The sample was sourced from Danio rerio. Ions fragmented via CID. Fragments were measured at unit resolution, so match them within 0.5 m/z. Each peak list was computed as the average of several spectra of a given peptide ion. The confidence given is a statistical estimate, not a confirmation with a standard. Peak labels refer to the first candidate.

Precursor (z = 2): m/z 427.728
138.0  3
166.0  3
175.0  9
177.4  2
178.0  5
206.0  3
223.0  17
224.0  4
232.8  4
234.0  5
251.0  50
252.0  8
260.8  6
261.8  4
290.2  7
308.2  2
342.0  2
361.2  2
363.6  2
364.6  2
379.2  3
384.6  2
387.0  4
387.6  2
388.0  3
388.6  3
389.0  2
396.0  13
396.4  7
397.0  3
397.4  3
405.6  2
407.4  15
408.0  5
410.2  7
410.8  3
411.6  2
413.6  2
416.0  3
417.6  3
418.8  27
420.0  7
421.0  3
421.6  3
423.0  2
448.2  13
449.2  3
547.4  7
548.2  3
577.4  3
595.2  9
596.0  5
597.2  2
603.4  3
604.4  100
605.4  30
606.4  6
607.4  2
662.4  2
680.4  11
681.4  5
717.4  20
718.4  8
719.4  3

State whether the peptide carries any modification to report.
No.

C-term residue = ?
R (arginine).

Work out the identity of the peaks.
175.0 is y(1); 223.0 is a(2); 251.0 is b(2); 308.2 is b(3); 361.2 is y(3); 407.4 is b(4); 418.8 is prec-18^2; 448.2 is y(4); 449.2 is y(4) 13C; 604.4 is y(6); 605.4 is y(6) 13C; 662.4 is b(7)-18; 680.4 is b(7); 681.4 is b(7) 13C; 717.4 is y(7); 718.4 is y(7) 13C

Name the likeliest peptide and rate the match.
1. HLGVSADR: firm